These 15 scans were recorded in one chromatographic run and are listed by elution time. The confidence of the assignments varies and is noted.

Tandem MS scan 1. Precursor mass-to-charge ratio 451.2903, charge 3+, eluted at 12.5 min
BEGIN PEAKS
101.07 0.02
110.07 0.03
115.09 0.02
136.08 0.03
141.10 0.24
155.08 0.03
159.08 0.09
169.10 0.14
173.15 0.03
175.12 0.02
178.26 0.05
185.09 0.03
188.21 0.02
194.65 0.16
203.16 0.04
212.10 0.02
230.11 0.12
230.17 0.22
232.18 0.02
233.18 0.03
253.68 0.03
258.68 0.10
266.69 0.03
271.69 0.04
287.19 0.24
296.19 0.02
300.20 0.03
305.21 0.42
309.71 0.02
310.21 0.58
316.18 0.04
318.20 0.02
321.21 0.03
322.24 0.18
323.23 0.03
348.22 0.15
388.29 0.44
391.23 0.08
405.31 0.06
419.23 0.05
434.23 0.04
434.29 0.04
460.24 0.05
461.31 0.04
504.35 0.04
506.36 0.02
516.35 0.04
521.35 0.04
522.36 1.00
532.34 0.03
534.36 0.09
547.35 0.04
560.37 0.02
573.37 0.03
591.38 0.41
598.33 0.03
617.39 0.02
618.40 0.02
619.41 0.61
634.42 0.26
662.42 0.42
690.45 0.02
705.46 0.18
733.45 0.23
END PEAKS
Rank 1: K[TMTpro]TGAAPAK[TMTpro]
Reliability: 65%
Ion assignments:
141.10	internal AP-CO
159.08	internal TG
169.10	internal AP
212.10	internal TGA-H2O
230.11	internal TGA
258.68	b2-H2O(2+)
287.19	b3-H2O(2+)
296.19	b3(2+)
305.21	whole tag
310.21	y3(2+)
405.31	a1
434.29	y1-NH3
504.35	y2-H2O
506.36	a2
516.35	b2-H2O
522.36	y2
534.36	b2
573.37	b3-H2O
591.38	b3
619.41	y3
634.42	a4
662.42	b4
690.45	y4
705.46	a5
733.45	b5

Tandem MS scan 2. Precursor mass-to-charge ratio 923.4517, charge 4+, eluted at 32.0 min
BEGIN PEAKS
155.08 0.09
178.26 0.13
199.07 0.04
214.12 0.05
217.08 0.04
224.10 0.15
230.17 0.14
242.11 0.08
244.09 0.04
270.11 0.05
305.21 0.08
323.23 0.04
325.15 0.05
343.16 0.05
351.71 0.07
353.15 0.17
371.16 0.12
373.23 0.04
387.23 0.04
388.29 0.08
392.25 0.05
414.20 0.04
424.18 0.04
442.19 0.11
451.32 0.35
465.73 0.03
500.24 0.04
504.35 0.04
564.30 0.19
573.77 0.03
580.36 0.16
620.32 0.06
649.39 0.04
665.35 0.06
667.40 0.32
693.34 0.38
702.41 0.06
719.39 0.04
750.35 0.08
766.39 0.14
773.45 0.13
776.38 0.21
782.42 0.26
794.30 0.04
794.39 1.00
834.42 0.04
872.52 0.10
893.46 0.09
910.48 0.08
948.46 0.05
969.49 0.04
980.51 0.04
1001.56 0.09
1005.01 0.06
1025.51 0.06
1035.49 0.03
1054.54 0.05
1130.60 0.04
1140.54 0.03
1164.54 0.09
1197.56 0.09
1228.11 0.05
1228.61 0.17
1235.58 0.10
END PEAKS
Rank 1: [TMTpro]-SGDETPGSEAPGDK[TMTpro]AVEEQGDDQDSEK[TMTpro] as its M+1 isotope
Reliability: 99%
Calculated monoisotopic mass: 3688.7646 Da
Taxon: Mus musculus
Ion assignments:
155.08	internal PG
199.07	internal SE-H2O
217.08	internal SE
224.10	internal PGS-H2O
242.11	internal PGS
244.09	internal DQ
270.11	internal PGD
305.21	whole tag
343.16	internal TPGS
371.16	internal PGSE
392.25	b1
442.19	internal PGSEA
451.32	y1
504.35	internal K[TMTpro]A
564.30	b3
580.36	y2
649.39	y3-H2O
665.35	a4
667.40	y3
693.34	b4
702.41	internal PGDK[TMTpro]
766.39	a5
773.45	internal PGDK[TMTpro]A
776.38	b5-H2O
782.42	y4
794.39	b5
872.52	internal PGDK[TMTpro]AV
893.46	y5-NH3
910.48	y5
948.46	b7
1025.51	y6
1035.49	b8
1140.54	y7
1164.54	b9
1197.56	y8
1228.11	y17(2+)
1228.61	y17(2+) M+1
1235.58	b10

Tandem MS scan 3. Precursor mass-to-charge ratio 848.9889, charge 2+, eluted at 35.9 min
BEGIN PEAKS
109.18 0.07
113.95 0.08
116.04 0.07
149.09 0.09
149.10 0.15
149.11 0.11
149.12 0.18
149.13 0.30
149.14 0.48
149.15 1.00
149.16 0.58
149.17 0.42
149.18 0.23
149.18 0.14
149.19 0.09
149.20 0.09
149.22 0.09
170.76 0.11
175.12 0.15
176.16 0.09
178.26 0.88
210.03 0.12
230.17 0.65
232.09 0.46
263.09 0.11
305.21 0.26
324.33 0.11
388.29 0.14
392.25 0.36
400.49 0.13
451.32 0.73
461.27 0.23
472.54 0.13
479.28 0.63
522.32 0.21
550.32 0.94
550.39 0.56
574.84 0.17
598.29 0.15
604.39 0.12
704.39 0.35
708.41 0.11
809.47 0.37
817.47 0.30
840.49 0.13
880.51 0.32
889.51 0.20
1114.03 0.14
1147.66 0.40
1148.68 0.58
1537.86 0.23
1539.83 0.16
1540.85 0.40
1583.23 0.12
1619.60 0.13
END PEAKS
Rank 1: [TMTpro]-SSAPGIAGSDVK[TMTpro]
Reliability: 99%
Calculated monoisotopic mass: 1695.9652 Da
Mass error: -1.2 ppm
Taxon: Mus musculus
Ion assignments:
305.21	whole tag
392.25	b1
451.32	y1
461.27	b2-H2O
479.28	b2
522.32	a3
550.32	b3
550.39	y2
704.39	b5
809.47	y5
817.47	b6
880.51	y6
1147.66	y9

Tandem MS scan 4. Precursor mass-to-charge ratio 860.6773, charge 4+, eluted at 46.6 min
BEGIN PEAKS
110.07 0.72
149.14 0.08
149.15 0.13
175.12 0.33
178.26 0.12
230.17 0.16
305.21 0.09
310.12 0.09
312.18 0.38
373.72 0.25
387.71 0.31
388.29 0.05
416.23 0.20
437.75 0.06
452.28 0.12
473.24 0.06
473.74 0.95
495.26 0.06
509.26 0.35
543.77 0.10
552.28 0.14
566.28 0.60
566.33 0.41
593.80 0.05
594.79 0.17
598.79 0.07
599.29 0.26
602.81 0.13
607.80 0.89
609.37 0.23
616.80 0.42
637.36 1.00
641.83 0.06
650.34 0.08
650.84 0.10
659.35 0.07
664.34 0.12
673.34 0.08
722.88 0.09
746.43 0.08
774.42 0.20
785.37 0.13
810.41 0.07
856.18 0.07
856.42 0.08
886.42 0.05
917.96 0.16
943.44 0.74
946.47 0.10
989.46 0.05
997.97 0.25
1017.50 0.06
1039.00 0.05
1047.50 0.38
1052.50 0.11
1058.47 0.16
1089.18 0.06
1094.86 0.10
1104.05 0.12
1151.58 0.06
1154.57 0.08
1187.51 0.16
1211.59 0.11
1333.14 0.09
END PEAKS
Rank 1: [TMTpro]-FNAHGDANTIVC[Carbamidomethyl]NTK[TMTpro]EDGTWGTEHR as its M+1 isotope
Reliability: 99%
Calculated monoisotopic mass: 3437.6668 Da
Taxon: Mus musculus
Ion assignments:
110.07	Imm-H
175.12	y1
305.21	whole tag
310.12	internal HGD
312.18	y2
387.71	b4(2+)
416.23	b5(2+)
452.28	b1
473.74	b6(2+)
509.26	b7(2+)
566.28	b8(2+)
566.33	b2
599.29	y5
607.80	b9-H2O(2+)
609.37	a3
616.80	b9(2+)
637.36	b3
664.34	b10-H2O(2+)
673.34	b10(2+)
722.88	b11(2+)
746.43	a4
774.42	b4
785.37	y6
810.41	y11(2+)
856.18	p-NH3(4+)
856.42	p-NH3(4+) M+1
886.42	y7
917.96	y13(2+)
943.44	y8
946.47	b6
989.46	y14-NH3(2+)
997.97	y14(2+)
1017.50	b7
1039.00	y15-NH3(2+)
1047.50	y15(2+)
1058.47	y9
1104.05	y16(2+)
1154.57	y17(2+)
1187.51	y10
1211.59	y18(2+)
1333.14	y21(2+)

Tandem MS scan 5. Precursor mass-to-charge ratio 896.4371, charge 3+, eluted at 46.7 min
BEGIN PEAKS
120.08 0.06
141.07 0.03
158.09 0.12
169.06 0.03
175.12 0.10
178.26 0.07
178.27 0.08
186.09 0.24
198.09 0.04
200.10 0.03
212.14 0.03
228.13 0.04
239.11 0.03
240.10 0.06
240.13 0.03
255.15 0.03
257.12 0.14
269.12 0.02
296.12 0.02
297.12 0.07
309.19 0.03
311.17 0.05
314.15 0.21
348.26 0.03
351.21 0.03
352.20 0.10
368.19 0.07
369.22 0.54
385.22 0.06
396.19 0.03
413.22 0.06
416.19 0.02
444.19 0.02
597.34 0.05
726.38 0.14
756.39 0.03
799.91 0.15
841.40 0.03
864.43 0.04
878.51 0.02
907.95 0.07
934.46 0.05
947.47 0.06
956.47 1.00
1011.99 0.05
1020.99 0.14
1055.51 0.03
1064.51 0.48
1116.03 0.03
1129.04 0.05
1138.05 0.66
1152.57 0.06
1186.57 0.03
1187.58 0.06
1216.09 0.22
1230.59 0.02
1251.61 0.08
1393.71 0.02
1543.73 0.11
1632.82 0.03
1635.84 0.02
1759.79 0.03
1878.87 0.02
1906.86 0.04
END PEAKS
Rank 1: NAAGVFSEPSESTGAITARDEVEPPR
Reliability: 99%
Calculated monoisotopic mass: 2686.2835 Da
Mass error: +2.2 ppm
Taxon: Mus musculus
Ion assignments:
120.08	Imm-F
158.09	a2
169.06	b2-NH3
175.12	y1
186.09	b2
200.10	internal AAG
228.13	internal AGV
239.11	b3-H2O
240.10	b3-NH3
255.15	y2-NH3
257.12	b3
297.12	b4-NH3
314.15	b4
351.21	y3-H2O
352.20	y3-NH3
369.22	y3
385.22	a5
396.19	b5-NH3
413.22	b5
597.34	y5
726.38	y6
756.39	y14(2+)
799.91	y15(2+)
841.40	y7
864.43	y16(2+)
907.95	y17(2+)
947.47	y18-H2O(2+)
956.47	y18(2+)
1011.99	y19-H2O(2+)
1020.99	y19(2+)
1055.51	y20-H2O(2+)
1064.51	y20(2+)
1129.04	y21-H2O(2+)
1138.05	y21(2+)
1152.57	y10-NH3
1187.58	y22(2+)
1216.09	y23(2+)
1251.61	y24(2+)
1393.71	y13-NH3

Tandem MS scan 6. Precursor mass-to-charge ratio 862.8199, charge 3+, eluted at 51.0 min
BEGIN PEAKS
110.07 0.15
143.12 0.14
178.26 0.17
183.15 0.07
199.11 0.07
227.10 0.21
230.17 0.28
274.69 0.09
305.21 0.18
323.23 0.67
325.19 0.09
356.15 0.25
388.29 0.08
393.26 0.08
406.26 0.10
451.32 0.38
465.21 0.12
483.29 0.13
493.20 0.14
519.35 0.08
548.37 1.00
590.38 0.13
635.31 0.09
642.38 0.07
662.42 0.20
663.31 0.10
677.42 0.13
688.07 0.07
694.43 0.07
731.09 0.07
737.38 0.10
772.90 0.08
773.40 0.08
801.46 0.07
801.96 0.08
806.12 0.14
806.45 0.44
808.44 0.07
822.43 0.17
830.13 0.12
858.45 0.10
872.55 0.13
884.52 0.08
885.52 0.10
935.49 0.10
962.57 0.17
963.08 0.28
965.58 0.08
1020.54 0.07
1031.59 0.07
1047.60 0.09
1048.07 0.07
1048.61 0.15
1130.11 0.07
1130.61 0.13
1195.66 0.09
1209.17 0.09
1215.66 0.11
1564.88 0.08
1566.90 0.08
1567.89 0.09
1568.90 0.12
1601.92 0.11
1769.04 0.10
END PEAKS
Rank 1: [TMTpro]-VAPEEHPTLLTEAPLNPK[TMTpro] and a sodium ion in place of a proton (+21.982 Da), position not fixed by the fragments
Reliability: 40%
Ion assignments:
110.07	Imm-H
274.69	y2(2+)
305.21	whole tag
325.19	internal PLN
356.15	internal PEE
451.32	y1
465.21	internal EHPT
493.20	internal PEEH
548.37	y2
662.42	y3
801.46	y12-H2O(2+)
801.96	y12-NH3(2+)
822.43	b12(2+)
872.55	y5
1195.66	y8
1601.92	y12-H2O

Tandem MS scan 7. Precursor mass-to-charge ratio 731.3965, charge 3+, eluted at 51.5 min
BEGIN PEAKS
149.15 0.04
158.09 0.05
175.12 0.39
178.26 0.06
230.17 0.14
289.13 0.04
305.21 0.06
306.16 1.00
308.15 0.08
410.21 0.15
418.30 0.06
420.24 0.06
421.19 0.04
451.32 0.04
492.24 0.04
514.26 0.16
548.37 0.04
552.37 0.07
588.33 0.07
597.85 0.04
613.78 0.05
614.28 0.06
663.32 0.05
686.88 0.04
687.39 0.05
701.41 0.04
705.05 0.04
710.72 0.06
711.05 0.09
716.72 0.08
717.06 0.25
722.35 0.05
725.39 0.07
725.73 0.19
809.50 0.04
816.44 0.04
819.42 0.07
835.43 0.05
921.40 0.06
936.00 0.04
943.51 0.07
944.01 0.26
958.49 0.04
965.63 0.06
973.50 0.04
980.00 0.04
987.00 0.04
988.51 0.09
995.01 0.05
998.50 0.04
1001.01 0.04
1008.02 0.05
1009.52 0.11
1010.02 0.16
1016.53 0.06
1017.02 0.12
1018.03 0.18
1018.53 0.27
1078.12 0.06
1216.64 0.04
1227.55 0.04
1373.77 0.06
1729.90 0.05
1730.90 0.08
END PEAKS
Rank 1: [TMTpro]-LK[TMTpro]DYEDLREDMR as its M+1 isotope
Reliability: 99%
Calculated monoisotopic mass: 2190.1600 Da
Taxon: Mus musculus
Ion assignments:
158.09	y1-NH3
175.12	y1
289.13	y2-NH3
305.21	whole tag
306.16	y2
410.21	y6(2+)
418.30	b1
421.19	y3
514.26	internal EDLR
613.78	y9(2+)
614.28	y9(2+) M+1
686.88	b6(2+)
687.39	b6(2+) M+1
819.42	y6
943.51	b10(2+)
944.01	b10(2+) M+1
965.63	b3

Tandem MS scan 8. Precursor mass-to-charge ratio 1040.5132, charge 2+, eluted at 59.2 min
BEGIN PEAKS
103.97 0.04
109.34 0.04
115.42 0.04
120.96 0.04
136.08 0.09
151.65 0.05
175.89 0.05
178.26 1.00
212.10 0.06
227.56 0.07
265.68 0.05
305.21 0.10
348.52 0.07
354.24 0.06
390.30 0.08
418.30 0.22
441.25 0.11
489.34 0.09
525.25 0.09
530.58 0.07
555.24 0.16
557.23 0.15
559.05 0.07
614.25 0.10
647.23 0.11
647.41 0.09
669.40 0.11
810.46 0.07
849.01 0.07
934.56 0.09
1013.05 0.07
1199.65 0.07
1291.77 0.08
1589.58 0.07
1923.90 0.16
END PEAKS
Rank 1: [TMTpro]-LASAYGATELQDYC[Carbamidomethyl]GR as its M+1 isotope
Reliability: 90%
Calculated monoisotopic mass: 2078.0063 Da
Taxon: Mus musculus
Ion assignments:
136.08	Imm-Y
305.21	whole tag
390.30	a1
418.30	b1
489.34	b2
555.24	y4
647.41	b4
810.46	b5

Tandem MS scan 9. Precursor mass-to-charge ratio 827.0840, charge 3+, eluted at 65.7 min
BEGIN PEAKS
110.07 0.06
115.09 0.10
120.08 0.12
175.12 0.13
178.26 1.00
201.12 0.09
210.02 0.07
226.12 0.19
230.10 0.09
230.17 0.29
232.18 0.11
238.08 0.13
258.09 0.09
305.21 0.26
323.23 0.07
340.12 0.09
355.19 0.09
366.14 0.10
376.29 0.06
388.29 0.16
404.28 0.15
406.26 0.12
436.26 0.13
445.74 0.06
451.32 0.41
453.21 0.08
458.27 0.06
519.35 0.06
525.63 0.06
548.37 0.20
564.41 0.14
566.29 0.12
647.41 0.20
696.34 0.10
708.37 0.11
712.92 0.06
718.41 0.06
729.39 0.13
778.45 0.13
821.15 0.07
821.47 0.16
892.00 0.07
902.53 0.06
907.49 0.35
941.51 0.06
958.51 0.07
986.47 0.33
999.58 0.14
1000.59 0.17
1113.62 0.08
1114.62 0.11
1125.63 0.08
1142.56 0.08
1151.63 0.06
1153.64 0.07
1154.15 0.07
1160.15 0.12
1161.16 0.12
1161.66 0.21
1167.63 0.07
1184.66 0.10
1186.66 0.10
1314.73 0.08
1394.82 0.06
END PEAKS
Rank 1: [TMTpro]-TIQMEPQFGGVPC[Carbamidomethyl]PETVQR as its M+1 isotope
Reliability: 50%
Other candidates: [TMTpro]-TIQMEPQ[Deamidated]FGGVPC[Carbamidomethyl]PETVQR [40%]
Ion assignments (best match):
120.08	Imm-F
175.12	y1
305.21	whole tag
406.26	b1
519.35	b2
647.41	b3
729.39	y6
778.45	b4
907.49	b5
986.47	y8
1142.56	y10

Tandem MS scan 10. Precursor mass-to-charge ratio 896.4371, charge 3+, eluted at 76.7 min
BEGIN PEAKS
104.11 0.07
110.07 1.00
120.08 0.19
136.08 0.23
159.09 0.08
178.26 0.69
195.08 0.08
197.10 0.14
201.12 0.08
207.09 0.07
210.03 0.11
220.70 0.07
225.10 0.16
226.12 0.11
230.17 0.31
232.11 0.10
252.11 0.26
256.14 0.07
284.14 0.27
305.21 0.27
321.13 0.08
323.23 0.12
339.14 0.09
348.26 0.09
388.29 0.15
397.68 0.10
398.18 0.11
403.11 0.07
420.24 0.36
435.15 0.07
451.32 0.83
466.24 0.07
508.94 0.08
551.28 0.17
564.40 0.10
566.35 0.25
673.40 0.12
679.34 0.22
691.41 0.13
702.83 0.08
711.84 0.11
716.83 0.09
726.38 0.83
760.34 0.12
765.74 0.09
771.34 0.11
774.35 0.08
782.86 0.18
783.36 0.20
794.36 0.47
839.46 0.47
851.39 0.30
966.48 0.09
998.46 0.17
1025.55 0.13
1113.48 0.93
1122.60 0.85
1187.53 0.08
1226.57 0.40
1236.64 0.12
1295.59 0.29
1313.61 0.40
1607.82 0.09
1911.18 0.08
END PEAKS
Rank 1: [TMTpro]-DMQDGFDISHNPWIC[Carbamidomethyl]DK[TMTpro] as its M+1 isotope
Reliability: 99%
Calculated monoisotopic mass: 2685.2813 Da
Taxon: Mus musculus
Ion assignments:
110.07	Imm-H
120.08	Imm-F
159.09	Imm-W
197.10	internal SH-CO
201.12	internal IS
207.09	internal SH-H2O
225.10	internal SH
252.11	internal HN
256.14	internal PW-CO
284.14	internal PW
305.21	whole tag
321.13	internal SHN-H2O
339.14	internal SHN
398.18	internal NPW
420.24	b1
435.15	internal DGFD
451.32	y1
551.28	b2
566.35	y2
679.34	b3
716.83	b10-H2O(2+)
726.38	y3
774.35	b11-NH3(2+)
782.86	b11(2+)
783.36	b11(2+) M+1
794.36	b4
839.46	y4
851.39	b5
998.46	b6
1025.55	y5
1113.48	b7
1122.60	y6
1226.57	b8
1236.64	y7
1295.59	b9-H2O
1313.61	b9

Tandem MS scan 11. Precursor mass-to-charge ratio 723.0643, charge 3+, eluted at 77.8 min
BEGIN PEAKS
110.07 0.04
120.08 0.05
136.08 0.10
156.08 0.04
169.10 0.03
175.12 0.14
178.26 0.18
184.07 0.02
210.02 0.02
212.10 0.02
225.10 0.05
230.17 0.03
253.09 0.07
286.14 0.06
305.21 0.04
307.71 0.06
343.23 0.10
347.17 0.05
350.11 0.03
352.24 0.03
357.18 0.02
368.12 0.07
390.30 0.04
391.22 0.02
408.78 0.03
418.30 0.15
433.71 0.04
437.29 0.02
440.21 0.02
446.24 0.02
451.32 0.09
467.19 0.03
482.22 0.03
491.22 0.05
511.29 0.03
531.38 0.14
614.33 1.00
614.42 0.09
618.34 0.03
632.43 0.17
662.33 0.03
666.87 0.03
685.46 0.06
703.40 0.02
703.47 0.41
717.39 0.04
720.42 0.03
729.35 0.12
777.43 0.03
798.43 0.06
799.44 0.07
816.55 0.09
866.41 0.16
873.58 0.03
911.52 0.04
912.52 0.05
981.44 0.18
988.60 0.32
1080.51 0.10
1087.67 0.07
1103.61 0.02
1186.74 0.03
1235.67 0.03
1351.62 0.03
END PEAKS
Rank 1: [TMTpro]-LITAIGDVVN[Deamidated]HDPAVGDR
Reliability: 99%
Calculated monoisotopic mass: 2166.1605 Da
Mass error: +4.9 ppm
Taxon: Mus musculus
Ion assignments:
110.07	Imm-H
169.10	internal PA
175.12	y1
225.10	internal N[Deamidated]H-CO
253.09	internal N[Deamidated]H
286.14	internal IGD
305.21	whole tag
347.17	y3
357.18	internal AIGD
368.12	internal N[Deamidated]HD
390.30	a1
418.30	b1
433.71	y8(2+)
440.21	internal PAVGD
446.24	y4
467.19	internal VN[Deamidated]HD
482.22	y9-H2O(2+)
491.22	y9(2+)
531.38	b2
614.33	y6
614.42	b3-H2O
632.43	b3
685.46	b4-H2O
703.47	b4
729.35	y7
777.43	b12(2+)
816.55	b5
866.41	y8
873.58	b6
981.44	y9
988.60	b7
1080.51	y10
1087.67	b8
1186.74	b9
1351.62	y13

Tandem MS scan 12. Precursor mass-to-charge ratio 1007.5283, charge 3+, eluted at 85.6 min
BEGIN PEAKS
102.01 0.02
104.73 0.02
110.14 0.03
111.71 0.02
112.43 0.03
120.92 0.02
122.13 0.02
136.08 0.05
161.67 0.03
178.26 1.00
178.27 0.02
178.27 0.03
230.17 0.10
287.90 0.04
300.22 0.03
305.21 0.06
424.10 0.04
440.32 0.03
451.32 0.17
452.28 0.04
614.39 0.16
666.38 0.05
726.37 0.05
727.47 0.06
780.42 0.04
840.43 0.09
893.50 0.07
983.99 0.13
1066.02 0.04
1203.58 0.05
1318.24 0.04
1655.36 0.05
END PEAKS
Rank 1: [TMTpro]-FVDNIASREDLDSAEYYLYK[TMTpro] as its M+1 isotope
Reliability: 99%
Calculated monoisotopic mass: 3018.5472 Da
Taxon: Mus musculus
Ion assignments:
136.08	Imm-Y
305.21	whole tag
451.32	y1
452.28	b1
614.39	y2
666.38	b3
726.37	b10(2+)
727.47	y3
780.42	b4
840.43	b12(2+)
893.50	b5
983.99	b15(2+)
1203.58	b18(2+)

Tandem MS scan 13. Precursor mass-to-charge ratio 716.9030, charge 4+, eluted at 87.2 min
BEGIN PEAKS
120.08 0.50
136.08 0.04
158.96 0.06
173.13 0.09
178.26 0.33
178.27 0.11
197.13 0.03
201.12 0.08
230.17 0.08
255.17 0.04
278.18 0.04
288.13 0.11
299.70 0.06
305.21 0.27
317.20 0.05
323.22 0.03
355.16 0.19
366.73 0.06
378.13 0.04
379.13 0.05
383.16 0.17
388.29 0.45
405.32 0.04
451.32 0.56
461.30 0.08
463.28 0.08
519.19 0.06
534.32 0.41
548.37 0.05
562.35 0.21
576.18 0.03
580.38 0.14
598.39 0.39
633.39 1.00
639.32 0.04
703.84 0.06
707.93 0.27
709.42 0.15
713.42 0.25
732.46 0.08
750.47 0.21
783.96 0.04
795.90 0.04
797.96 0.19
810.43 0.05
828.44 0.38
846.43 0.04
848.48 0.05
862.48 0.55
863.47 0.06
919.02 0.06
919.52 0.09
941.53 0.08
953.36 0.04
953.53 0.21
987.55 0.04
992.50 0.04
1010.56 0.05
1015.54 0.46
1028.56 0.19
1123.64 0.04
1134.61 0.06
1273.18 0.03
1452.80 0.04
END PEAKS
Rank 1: [TMTpro]-GTAVVN[Ammonia-loss]GEFK[TMTpro]ELSLDDFK[TMTpro]
Reliability: 70%
Ion assignments:
120.08	Imm-F
173.13	internal LS-CO
201.12	internal LS
299.70	y2(2+)
305.21	whole tag
378.13	internal DDF
383.16	internal VN[Ammonia-loss]GE
451.32	y1
463.28	b2
534.32	b3
562.35	internal K[TMTpro]E
580.38	y2-H2O
598.39	y2
633.39	b4
709.42	internal EFK[TMTpro]
713.42	y3
732.46	b5
797.96	b10(2+)
810.43	y4-H2O
828.44	y4
862.48	b11(2+)
919.02	b12(2+)
919.52	b12(2+) M+1
941.53	y5
953.53	b13-H2O(2+)
987.55	a8
1010.56	y6-H2O
1015.54	b8
1028.56	y6
1123.64	y7-H2O

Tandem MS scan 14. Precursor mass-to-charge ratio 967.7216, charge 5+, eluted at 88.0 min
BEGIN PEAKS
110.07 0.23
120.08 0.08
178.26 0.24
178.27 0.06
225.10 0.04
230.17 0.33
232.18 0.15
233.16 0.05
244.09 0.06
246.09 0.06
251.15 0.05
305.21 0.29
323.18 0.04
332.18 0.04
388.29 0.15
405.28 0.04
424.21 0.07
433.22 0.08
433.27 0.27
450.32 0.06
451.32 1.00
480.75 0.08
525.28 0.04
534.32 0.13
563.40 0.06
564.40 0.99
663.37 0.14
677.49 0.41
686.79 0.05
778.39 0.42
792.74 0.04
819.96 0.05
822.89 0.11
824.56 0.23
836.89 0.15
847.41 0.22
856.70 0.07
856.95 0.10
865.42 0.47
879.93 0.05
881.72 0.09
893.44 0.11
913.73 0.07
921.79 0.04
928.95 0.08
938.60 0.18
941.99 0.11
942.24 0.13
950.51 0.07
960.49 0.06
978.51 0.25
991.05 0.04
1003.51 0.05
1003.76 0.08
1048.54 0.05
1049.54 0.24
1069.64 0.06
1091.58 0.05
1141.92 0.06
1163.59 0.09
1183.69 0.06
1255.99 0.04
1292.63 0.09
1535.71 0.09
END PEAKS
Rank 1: [TMTpro]-QTEDSLANEQDHLASK[TMTpro]EEELK[TMTpro]DVQNMNFLLK[TMTpro] as its M+1 isotope
Reliability: 95%
Calculated monoisotopic mass: 4832.5649 Da
Taxon: Mus musculus
Ion assignments:
110.07	Imm-H
120.08	Imm-F
244.09	internal NE
246.09	internal NM
251.15	internal HL
305.21	whole tag
405.28	a1
433.27	b1
451.32	y1
534.32	b2
564.40	y2
663.37	b3
677.49	y3
778.39	b4
792.74	b16(3+)
824.56	y4
836.89	b12(2+)
847.41	b5-H2O
865.42	b5
893.44	b13(2+)
921.79	b19(3+)
928.95	b14(2+)
938.60	y5
950.51	a6
960.49	b6-H2O
978.51	b6
1049.54	b7
1069.64	y6
1141.92	b22(3+)
1163.59	b8
1183.69	y7
1292.63	b9
1535.71	b11

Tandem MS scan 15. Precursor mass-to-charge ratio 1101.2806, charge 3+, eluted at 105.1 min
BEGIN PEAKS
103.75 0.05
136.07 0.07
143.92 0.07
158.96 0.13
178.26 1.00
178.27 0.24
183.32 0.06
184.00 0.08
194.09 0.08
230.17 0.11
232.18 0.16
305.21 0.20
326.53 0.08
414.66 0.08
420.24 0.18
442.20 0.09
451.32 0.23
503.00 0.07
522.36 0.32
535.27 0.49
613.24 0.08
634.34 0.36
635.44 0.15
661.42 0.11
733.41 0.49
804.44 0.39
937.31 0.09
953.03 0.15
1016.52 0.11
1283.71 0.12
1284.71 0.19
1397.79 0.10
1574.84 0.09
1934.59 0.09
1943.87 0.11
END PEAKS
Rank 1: [TMTpro]-DDVVAPDLDLK[TMTpro]DLPDLC[Carbamidomethyl]YLAK[TMTpro] as its M+1 isotope
Reliability: 99%
Calculated monoisotopic mass: 3299.8145 Da
Taxon: Mus musculus
Ion assignments:
305.21	whole tag
420.24	b1
451.32	y1
522.36	y2
535.27	b2
634.34	b3
635.44	y3
661.42	internal DLK[TMTpro]
733.41	b4
804.44	b5
953.03	b12(2+)
1016.52	b7
1283.71	y8
1284.71	y17(2+)

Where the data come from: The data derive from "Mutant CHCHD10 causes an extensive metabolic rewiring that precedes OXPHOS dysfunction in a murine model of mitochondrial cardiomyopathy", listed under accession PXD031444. Species of origin: Mus musculus. The study asks how mutant CHCHD10 drives metabolic rewiring and the mitochondrial integrated stress response in the heart before bioenergetic failure. Heart tissue from CHCHD10 knock-in mutant mice and wild-type controls was profiled by proteomics. Conditions of this sample: material: heart. The digesting enzyme was trypsin. MS instrument: Orbitrap Fusion Lumos | fragmentation: HCD.